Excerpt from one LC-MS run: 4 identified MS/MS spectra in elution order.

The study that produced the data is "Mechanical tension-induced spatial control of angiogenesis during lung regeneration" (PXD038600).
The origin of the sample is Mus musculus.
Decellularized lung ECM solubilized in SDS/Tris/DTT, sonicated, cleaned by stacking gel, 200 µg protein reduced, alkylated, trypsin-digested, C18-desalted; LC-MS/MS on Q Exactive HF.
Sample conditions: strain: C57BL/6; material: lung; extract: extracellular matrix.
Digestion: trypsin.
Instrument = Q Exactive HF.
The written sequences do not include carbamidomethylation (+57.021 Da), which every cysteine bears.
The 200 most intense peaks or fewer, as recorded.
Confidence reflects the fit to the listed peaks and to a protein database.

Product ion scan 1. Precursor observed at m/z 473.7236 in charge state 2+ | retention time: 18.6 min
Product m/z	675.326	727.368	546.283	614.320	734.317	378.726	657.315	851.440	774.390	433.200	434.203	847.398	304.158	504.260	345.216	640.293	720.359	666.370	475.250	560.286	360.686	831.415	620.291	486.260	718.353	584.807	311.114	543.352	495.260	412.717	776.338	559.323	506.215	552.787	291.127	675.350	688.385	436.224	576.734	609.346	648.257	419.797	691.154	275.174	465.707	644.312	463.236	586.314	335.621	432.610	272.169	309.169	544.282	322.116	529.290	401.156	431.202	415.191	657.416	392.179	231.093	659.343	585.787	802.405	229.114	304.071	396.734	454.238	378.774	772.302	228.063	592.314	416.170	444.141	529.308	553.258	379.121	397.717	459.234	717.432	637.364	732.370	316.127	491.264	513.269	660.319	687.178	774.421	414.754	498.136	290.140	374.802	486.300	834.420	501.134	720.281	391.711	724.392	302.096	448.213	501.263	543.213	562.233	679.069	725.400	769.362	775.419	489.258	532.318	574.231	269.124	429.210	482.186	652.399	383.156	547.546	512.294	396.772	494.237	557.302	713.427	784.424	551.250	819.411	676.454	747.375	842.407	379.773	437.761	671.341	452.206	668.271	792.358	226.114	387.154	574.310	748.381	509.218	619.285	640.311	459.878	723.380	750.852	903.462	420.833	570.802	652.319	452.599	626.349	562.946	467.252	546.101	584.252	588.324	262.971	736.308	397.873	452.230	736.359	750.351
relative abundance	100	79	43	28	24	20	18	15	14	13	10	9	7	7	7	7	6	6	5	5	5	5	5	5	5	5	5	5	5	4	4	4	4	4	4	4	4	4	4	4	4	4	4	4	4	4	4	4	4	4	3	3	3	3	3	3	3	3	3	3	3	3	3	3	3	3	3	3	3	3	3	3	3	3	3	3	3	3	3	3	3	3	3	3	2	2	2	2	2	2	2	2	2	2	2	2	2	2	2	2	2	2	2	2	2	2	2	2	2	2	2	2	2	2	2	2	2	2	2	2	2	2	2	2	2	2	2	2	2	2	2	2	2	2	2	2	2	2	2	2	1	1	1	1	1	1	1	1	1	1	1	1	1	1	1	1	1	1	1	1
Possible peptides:
#1 DGVEIEER 0.99
Bond coverage: 6 of 7
Protein's organism: Mus musculus
Ions assigned:
* 304.158 = y2 +ER
* 433.200 = y3 +E
* 546.283 = y4 +I
* 675.326 = y5 +E
* 774.390 = y6 +V
* 831.415 = y7 +G
* 415.191 = y3-H2O
* 416.170 = y3-NH3
* 657.315 = y5-H2O
* 383.156 = b4-H2O

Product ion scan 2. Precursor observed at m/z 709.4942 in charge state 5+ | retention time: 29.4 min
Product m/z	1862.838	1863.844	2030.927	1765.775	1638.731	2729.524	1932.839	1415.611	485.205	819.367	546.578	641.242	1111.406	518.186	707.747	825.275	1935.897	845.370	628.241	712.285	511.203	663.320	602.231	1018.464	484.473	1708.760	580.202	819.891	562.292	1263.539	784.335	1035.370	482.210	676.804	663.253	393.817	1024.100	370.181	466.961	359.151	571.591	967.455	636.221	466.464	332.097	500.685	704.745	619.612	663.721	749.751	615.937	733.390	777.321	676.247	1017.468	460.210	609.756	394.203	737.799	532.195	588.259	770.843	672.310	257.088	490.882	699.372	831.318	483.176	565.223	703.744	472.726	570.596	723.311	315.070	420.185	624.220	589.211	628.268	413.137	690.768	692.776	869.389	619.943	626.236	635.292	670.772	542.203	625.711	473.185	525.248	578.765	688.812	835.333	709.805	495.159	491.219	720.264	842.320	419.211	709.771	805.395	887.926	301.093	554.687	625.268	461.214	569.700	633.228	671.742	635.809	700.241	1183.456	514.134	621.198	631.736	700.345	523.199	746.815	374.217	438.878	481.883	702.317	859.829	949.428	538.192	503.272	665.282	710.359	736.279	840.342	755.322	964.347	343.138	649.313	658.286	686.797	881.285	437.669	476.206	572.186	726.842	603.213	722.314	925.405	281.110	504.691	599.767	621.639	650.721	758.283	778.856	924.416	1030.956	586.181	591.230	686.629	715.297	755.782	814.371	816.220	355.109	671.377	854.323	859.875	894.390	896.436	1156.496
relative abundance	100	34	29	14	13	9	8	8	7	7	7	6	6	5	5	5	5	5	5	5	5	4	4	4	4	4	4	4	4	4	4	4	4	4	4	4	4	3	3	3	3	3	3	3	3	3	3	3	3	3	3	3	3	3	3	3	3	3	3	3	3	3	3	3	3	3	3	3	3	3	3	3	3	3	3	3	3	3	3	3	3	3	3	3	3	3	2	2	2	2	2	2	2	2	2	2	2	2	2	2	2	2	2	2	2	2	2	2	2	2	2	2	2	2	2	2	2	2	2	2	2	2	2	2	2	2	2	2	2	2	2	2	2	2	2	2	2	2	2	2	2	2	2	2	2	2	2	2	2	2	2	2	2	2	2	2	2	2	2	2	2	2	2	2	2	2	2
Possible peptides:
#1 GNCFCYGHASQCAPAPGAPAHAEGMVHGACICK 0.90
Bond coverage: 10 of 32
Protein's organism: Mus musculus
Ions assigned:
* 845.370 = y7
* 472.726 = y8^2 +V
* 770.843 = y14^2
* 819.367 = y15^2 +P
* 546.578 = y15^3
* 1708.760 = y16 +A
* 1765.775 = y17 +G
* 1862.838 = y18 +P
* 967.455 = y19^2 +A
* 2030.927 = y20 +P
* 332.097 = b3 +GNC
* 658.286 = y12-NH3^2
* 315.070 = b3-NH3
* 621.198 = b5-H2O
* 633.228 = b11-NH3^2
* 394.203 = int. PAPGA
* 1863.844 = y18 isotope

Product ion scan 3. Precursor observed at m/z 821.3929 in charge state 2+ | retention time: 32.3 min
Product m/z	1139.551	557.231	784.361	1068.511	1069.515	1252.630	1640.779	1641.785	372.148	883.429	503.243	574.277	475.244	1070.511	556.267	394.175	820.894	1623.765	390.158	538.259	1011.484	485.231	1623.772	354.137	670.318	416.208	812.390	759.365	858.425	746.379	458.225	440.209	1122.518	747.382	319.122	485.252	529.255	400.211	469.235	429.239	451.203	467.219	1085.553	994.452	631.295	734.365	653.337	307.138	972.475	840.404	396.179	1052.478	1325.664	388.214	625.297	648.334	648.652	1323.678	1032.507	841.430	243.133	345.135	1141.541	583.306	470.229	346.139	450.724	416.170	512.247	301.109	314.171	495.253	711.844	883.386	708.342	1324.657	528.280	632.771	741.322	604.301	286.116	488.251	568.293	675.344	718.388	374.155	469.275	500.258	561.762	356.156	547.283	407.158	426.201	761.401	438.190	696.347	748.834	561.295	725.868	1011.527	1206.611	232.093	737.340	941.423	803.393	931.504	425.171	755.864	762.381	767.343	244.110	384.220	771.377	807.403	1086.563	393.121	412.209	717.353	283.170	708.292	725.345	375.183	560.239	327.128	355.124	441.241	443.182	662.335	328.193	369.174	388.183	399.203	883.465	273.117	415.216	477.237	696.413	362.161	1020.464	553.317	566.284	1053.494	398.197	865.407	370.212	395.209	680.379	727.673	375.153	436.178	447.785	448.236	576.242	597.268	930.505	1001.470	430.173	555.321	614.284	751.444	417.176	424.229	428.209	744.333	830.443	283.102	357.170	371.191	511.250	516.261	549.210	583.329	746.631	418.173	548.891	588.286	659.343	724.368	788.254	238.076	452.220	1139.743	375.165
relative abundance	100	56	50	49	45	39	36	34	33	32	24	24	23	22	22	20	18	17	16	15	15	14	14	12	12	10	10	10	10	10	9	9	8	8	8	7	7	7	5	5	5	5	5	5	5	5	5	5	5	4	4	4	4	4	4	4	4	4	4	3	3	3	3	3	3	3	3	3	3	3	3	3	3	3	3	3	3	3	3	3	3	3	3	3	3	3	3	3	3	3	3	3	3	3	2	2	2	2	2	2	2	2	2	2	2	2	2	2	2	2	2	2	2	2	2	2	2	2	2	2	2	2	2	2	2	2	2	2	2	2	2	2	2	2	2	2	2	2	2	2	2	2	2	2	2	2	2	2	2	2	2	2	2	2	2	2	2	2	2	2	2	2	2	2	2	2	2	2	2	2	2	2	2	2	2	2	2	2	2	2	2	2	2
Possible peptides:
#1 SSGSALAGQVNIYSCK 0.99
Bond coverage: 13 of 15
Protein's organism: Mus musculus
Ions assigned:
* 307.138 = y2 +CK
* 394.175 = y3 +S
* 557.231 = y4 +Y
* 670.318 = y5 +I
* 784.361 = y6 +N
* 883.429 = y7 +V
* 1011.484 = y8 +Q
* 1068.511 = y9 +G
* 1139.551 = y10 +A
* 1252.630 = y11 +L
* 1323.678 = y12 +A
* 662.335 = y12^2
* 734.365 = y14^2 +GS
* 232.093 = b3 +SSG
* 319.122 = b4 +S
* 390.158 = b5 +A
* 503.243 = b6 +L
* 574.277 = b7 +A
* 631.295 = b8 +G
* 759.365 = b9 +Q
* 858.425 = b10 +V
* 972.475 = b11 +N
* 1085.553 = b12 +I
* 767.343 = y6-NH3
* 865.407 = y7-H2O
* 994.452 = y8-NH3
* 1122.518 = y10-NH3
* 561.762 = y10-NH3^2
* 653.337 = y12-H2O^2
* 725.345 = y14-H2O^2
* 301.109 = b4-H2O
* 372.148 = b5-H2O
* 485.231 = b6-H2O
* 556.267 = b7-H2O
* 840.404 = b10-H2O
* 812.390 = precursor-H2O^2
* 1641.785 = precursor
* 1069.515 = y9 isotope
* 1070.511 = y9 2nd isotope
* 1086.563 = b12 isotope

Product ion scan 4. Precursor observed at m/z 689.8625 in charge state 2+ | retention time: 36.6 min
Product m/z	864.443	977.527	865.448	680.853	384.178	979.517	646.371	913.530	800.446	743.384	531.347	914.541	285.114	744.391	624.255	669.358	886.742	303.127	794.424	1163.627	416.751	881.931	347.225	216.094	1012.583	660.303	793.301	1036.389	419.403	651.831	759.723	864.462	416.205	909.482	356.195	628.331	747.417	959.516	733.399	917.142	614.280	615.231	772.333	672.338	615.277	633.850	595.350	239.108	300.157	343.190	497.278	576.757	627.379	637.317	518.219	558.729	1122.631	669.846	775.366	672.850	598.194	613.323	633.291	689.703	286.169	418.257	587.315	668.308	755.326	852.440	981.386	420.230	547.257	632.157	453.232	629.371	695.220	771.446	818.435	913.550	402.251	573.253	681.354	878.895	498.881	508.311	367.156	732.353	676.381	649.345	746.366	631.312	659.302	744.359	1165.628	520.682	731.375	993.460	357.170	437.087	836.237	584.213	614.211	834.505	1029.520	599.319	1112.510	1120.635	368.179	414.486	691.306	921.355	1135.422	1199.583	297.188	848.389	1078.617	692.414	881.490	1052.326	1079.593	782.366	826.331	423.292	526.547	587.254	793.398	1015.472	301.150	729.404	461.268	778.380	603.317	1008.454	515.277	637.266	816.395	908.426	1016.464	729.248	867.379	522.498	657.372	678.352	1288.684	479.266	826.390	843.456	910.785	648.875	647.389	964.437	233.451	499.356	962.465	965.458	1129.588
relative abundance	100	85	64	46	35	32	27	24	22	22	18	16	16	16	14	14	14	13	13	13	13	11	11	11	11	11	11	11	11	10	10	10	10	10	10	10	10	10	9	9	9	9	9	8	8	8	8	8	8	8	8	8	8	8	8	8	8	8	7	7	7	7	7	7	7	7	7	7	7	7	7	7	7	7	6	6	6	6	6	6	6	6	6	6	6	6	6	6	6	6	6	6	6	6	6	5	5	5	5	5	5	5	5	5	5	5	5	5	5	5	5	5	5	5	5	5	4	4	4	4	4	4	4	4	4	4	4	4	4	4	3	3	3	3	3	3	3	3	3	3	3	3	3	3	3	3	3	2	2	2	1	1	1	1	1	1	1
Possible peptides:
#1 TNSVIAM[Oxidation]DLAISK 0.99
Bond coverage: 9 of 12
Protein's organism: Mus musculus
Ions assigned:
* 347.225 = y3 +ISK
* 418.257 = y4 +A
* 531.347 = y5 +L
* 646.371 = y6 +D
* 793.398 = y7 +M[Oxidation]
* 864.443 = y8 +A
* 977.527 = y9 +I
* 1163.627 = y11 +SV
* 216.094 = b2 +TN
* 303.127 = b3 +S
* 515.277 = b5 +VI
* 848.389 = b8 +AM[Oxidation]D
* 729.404 = y7-CH4SO
* 800.446 = y8-CH4SO
* 913.530 = y9-CH4SO
* 959.516 = y9-H2O
* 285.114 = b3-H2O
* 384.178 = b4-H2O
* 1015.472 = b10-NH3
* 680.853 = precursor-H2O^2
* 301.150 = int. NSV
* 681.354 = precursor-H2O^2 isotope
* 865.448 = y8 isotope
* 914.541 = y9-CH4SO isotope